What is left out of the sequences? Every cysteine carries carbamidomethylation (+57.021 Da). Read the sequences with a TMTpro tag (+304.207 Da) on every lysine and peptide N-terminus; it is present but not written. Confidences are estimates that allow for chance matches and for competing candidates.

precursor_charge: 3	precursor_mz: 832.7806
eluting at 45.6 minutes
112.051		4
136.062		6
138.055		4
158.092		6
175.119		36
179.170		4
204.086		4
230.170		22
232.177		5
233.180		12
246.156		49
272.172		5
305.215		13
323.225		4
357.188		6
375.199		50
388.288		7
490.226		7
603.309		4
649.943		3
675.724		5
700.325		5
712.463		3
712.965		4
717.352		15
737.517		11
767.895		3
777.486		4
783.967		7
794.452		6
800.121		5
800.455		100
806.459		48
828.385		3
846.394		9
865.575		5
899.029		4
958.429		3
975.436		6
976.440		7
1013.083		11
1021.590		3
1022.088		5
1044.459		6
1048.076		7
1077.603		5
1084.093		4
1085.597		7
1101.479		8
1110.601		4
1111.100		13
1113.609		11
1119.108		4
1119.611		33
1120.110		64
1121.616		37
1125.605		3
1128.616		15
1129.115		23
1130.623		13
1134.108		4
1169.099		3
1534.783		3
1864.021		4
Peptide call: KQKGS[+79.9663]EENLDEAR
Est. probability: 0.99
Lower-ranked matches: n/a
Modifications: phosphorylation on S5
Formula: C84[13C]21H178N23[15N]6O37P
Calculated mass: 2495.3203 Da
Backbone bonds with an ion: 10 of 12
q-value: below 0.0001
From protein: Alpha-adducin (ADD1, P35611)
Protein positions: 582-594
Taxon: Homo sapiens
Assignments:
y1-NH3: 158.092
y1: 175.119
y2: 246.156
intact tag: 305.215
y3-H2O: 357.188
y3: 375.199
y4: 490.226
y5: 603.309
y6-NH3: 700.325
b5-H3PO4(2+): 712.463
b5-H3PO4(2+) isotope: 712.965
y6: 717.352
b1: 737.517
precursor-H3PO4(3+): 800.121
y7-H2O: 828.385
y7: 846.394
b2: 865.575
y8: 975.436
y8 isotope: 976.440
y9-H3PO4: 1044.459
y10-H3PO4: 1101.479

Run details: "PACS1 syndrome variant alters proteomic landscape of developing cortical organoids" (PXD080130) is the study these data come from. Organism of origin: Homo sapiens. Organoids were sonicated and digested with trypsin on S-Traps, then labelled in five TMTpro 16-plexes with a pooled reference channel. Peptides were split for high-pH reverse-phase fractionation (8 fractions) and Fe-NTA phosphopeptide enrichment (5 fractions), then analysed on an Orbitrap Fusion Lumos. Sample conditions: material: cortical organoids. The peptides result from digestion with trypsin. The mass spectrometer used was Orbitrap Fusion Lumos, with HCD as the fragmentation method.